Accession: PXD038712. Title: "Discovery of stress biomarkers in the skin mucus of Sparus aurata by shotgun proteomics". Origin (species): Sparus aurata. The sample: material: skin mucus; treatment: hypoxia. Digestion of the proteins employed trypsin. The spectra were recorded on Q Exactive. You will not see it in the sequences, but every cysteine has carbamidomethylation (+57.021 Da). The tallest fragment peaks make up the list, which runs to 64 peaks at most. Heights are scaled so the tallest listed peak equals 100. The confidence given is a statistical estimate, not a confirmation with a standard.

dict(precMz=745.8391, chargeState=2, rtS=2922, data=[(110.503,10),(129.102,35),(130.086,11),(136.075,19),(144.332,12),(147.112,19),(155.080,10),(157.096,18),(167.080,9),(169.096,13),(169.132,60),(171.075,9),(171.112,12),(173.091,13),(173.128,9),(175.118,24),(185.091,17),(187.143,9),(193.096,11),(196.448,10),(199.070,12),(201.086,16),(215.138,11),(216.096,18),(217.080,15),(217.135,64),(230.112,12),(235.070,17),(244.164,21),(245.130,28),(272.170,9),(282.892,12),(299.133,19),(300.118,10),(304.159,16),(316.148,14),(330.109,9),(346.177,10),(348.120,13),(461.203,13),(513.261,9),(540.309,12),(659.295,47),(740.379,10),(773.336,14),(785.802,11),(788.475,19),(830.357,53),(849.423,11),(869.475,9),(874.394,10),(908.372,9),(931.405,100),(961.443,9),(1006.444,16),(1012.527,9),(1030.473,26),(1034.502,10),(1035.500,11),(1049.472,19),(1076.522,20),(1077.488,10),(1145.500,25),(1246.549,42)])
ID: LMTDVTGNPEEER
Reliability: 90%
Modifications: none
Monoisotopic mass: 1489.6719 Da
Precursor mass error: -5.5 ppm
Share of listed intensity explained: 42%
Cleavages seen: 9 of 12
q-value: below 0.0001
Species: Sparus aurata
Residues the ladder does not order: L1-M2, P9-E11
What each peak is: y1 at 175.118 | y2 at 304.159 | y5 at 659.295 | y6 at 773.336 | y7 at 830.357 | y8 at 931.405 | y9 at 1030.473 | y10 at 1145.500 | y11 at 1246.549 | b2 at 245.130 | b3 at 346.177 | b4 at 461.203 | a2 at 217.135 | internal-TDV at 316.148 | internal-MTD-18 at 330.109 | internal-MTD at 348.120